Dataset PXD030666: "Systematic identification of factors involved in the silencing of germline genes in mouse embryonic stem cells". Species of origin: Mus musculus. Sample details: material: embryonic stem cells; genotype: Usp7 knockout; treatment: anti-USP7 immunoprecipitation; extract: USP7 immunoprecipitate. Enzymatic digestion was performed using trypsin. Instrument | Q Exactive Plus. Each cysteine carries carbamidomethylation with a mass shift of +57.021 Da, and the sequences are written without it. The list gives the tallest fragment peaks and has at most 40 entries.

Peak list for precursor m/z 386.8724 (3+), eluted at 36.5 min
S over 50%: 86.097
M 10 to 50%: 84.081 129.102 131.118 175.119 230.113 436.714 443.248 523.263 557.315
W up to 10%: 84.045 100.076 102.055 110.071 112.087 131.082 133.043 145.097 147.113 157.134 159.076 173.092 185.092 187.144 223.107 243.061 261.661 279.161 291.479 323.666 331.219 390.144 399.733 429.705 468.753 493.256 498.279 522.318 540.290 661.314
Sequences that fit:
1) LCSAAVPERR (0.99)
Chemical formula: C47H83N17O15S
Calculated mass: 1157.5975 Da
Error: -1.9 ppm
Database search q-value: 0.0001
Source protein: Centrosomal protein of 72 kDa (Cep72, Q9D3R3)
Position in protein: 405-414
Organism: Mus musculus
Fragment assignments: 175.119 y1; 331.219 y2; 557.315 y4; 279.161 y4^2; 399.733 y7^2; 443.248 y8^2; 523.263 y9^2; 540.290 y4-NH3; 131.082 int(SA-CO); 159.076 int(SA); 230.113 int(SAA); 390.144 int(CSAA); 84.045 imm. E-H2O; 86.097 imm. L/I; 102.055 imm. E; 112.087 imm. R-NH3; 133.043 imm. C(cam)